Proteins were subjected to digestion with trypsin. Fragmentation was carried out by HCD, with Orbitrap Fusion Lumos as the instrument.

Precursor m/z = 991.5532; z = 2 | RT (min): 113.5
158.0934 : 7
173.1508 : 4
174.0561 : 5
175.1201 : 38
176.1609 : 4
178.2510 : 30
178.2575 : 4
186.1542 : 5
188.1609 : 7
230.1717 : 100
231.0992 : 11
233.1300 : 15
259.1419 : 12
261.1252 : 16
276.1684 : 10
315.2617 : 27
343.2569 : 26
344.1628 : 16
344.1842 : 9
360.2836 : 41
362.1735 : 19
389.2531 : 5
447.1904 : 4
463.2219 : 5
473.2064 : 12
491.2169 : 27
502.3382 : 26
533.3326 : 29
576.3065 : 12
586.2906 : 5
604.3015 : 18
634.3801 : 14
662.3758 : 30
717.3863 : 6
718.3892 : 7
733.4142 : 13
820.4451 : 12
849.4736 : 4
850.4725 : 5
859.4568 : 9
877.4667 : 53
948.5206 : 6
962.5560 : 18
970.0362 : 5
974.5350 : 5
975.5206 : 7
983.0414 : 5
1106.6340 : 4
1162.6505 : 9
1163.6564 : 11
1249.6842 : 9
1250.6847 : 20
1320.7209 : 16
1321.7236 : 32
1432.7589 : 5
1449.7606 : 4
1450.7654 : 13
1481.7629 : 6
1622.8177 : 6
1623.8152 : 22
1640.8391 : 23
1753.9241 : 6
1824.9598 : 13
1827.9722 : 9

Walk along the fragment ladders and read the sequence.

The neutral mass of the precursor (m/z 991.5532, 2+) is 1981.092 Da.

Series: y; read from: C-terminus; start: water plus a proton (19.018):
y1 175.1201: +156.1023 = R
y2 276.1684: +101.0483 = T
y3 389.2531: +113.0847 = L/I
y4 502.3382: +113.0851 = L/I
y 1162.6505: +660.3123 = residues left unassigned
y 1249.6842: +87.0337 = S
y 1320.7209: +71.0367 = A
y 1449.7606: +129.0397 = E
Interval from the last y ion to the full peptide (MH+): 532.34 = a gap that may be F + R, after taking off the terminal +229.16 (this step gives no order)

b-ion series, N-terminus onward, starting at 1.007 (a proton):
b1 343.2569: +342.2496 = L/I with the terminal +229.16
b2 533.3326: +190.0757 = W(+3.99)
b3 662.3758: +129.0432 = E
b4 733.4142: +71.0384 = A
b5 820.4451: +87.0309 = S
b6 877.4667: +57.0216 = G

b 877.4667 plus y 502.3382 differs from the neutral mass plus two protons by 603.30 = residues left unassigned

So far the sequence reads (tmt)-LW(kyn)EASG{603.30}LLTR, with masses in place of the unread parts. L = Leu or Ile.

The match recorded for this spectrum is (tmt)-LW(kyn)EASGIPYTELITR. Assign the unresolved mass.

IPYTE weighs 603.290, for the gap of 603.30.
Calculated mass 1981.072 Da; observed 1981.092 Da.

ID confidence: probable
Peak identities: 230.1717 = tag ion, 877.4667 = b6, 175.1201 = y1, 662.3758 = b3, 533.3326 = b2, 315.2617 = a1, 491.2169 = int. PYTE, 343.2569 = b1, 502.3382 = y4, 362.1735 = int. PYT, 604.3015 = int. PYTEL, 344.1628 = int. PYT-H2O, 261.1252 = int. PY, 1320.7209 = y12, 233.1300 = int. PY-CO, 634.3801 = a3, 733.4142 = b4, 820.4451 = b5, 259.1419 = y2-NH3, 1163.6564 = y10+i, 231.0992 = int. TE, 276.1684 = y2, 1162.6505 = y10, 1249.6842 = y11, 344.1842 = int. TEL, 859.4568 = b6-H2O, 975.5206 = y8-NH3, 158.0934 = y1-NH3, 1622.8177 = y14-NH3, 717.3863 = int. PYTELI, 983.0414 = prec-NH3²⁺, 389.2531 = y3, 974.5350 = y8-H2O, 1449.7606 = y13, 849.4736 = a6